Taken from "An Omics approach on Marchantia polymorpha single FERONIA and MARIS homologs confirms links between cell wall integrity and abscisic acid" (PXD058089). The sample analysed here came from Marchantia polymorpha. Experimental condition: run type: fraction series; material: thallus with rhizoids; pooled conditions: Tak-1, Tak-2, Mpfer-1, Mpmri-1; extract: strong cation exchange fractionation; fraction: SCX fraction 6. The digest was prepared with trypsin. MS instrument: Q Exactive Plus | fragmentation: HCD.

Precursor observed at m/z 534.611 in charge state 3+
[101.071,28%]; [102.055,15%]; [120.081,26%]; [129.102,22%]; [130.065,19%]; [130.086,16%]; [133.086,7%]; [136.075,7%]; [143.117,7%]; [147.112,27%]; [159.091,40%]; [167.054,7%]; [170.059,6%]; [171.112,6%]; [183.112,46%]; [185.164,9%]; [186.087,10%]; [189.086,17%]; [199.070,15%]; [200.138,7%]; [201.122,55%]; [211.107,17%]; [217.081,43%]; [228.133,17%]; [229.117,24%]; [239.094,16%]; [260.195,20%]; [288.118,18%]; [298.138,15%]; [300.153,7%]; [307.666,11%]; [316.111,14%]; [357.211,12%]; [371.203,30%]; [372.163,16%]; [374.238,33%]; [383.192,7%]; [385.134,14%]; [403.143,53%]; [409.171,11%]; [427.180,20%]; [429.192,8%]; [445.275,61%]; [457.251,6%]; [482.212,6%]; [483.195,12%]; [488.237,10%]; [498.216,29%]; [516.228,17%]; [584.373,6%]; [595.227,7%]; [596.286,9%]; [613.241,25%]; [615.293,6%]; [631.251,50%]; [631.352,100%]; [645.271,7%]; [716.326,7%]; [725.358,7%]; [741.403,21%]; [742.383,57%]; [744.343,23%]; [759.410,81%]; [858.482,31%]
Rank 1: EVSEADIVQWANLK
Confidence in the match: confident
Modifications: none | Theoretical neutral mass: 1600.8097 Da | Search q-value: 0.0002 | Precursor neutral mass: 1600.811 Da | Residues the ladder does not order: E1-V2, S3-A5
Interpreted peaks: y5 631.352 | y6 759.410 | y4 445.275 | y6-17 742.383 | a2 201.122 | SEAD internal 403.143 | b6 631.251 | SE internal 217.081 | imm. W 159.091 | y3 374.238 | y7 858.482 | b5-18 498.216 | imm. Q 101.071 | y1 147.112 | b6-18 613.241 | b2 229.117 | b7 744.343 | y1-18 129.102 | b4-18 427.180 | y2 260.195 | SEA internal 288.118 | b2-18 211.107 | b5 516.228 | SE-28 internal 189.086 | VQ internal 228.133 | WAN internal 372.163 | y1-17 130.086 | SE-18 internal 199.070 | a1 102.055 | b3-18 298.138 | EAD internal 316.111 | y3-17 357.211 | y5-17^2 307.666 | AN internal 186.087 | EADI internal 429.192 | ADI internal 300.153 | VQ-28 internal 200.138